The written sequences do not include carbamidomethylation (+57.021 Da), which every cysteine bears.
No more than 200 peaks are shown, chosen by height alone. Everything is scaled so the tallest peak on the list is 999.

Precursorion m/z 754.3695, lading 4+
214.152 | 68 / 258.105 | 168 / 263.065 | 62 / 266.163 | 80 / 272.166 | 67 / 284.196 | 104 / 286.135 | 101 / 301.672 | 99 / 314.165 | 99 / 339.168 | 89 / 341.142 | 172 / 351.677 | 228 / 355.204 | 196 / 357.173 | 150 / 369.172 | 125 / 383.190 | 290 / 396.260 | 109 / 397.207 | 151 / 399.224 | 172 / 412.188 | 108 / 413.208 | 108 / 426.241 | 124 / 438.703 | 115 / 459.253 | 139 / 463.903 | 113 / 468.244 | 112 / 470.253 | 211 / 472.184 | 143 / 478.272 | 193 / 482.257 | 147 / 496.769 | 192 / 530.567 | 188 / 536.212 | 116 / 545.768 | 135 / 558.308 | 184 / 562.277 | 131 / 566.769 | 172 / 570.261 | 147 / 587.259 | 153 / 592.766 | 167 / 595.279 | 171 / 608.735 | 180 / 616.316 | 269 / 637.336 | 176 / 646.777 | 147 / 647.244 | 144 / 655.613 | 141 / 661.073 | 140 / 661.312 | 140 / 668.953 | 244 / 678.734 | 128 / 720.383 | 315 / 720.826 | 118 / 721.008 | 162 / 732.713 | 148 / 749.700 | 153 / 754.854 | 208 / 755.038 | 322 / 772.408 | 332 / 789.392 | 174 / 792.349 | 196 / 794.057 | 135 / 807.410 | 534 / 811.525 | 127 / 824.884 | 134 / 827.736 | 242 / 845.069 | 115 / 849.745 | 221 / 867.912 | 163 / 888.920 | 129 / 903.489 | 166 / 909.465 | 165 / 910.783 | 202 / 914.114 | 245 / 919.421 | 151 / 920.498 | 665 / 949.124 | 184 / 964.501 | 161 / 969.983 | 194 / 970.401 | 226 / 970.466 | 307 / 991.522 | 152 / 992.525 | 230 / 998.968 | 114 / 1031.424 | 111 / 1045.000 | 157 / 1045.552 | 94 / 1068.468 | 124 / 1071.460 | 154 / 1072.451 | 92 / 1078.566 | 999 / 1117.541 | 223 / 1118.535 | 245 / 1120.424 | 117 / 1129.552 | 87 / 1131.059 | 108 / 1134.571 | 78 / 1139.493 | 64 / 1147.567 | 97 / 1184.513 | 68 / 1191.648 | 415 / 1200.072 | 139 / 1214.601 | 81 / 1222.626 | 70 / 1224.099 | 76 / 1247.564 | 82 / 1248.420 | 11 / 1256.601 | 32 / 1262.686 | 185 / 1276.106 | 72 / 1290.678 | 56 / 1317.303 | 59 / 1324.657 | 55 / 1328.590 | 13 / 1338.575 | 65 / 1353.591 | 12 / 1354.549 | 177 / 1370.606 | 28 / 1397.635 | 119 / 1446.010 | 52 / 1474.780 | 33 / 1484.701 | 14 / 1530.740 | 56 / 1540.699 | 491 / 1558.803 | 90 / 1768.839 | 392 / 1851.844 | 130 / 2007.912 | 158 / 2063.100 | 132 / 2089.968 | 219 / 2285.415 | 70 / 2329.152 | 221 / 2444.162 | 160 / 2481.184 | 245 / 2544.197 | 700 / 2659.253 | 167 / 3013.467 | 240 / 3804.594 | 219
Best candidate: VADALTN[Deamidated]AVAHVDDM[Oxidation]PN[Deamidated]ALSALSDLHAHK
Est. probability: 0.65
Next best: VADALTN[Deamidated]AVAHVDDMP[Oxidation]N[Deamidated]ALSALSDLHAHK (0.15); something else (0.20)
Peak assignments for the first candidate: 1078.566 is y10, 920.498 is y8, 807.410 is y7, 1540.699 is b15, 1191.648 is y11, 720.383 is y6, 2329.152 is y22, 470.253 is b5, 355.204 is y3, 1262.686 is y12, 789.392 is y7-H2O, 909.465 is b10-H2O, 2444.162 is y23, 991.522 is y9, 397.207 is PN[Deamidated]AL internal, 357.173 is b4, 1851.844 is y17, 286.135 is b3, 339.168 is b4-H2O, 1129.552 is y21++, 266.163 is y2-H2O, 1474.780 is y14

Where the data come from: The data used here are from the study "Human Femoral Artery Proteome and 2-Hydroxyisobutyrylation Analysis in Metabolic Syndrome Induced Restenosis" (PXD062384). Organism: Homo sapiens. Proteolysis: trypsin. The experiment used timsTOF Pro as its mass spectrometer. Fragment peaks have been charge-reduced to 1+ wherever their charge could be determined.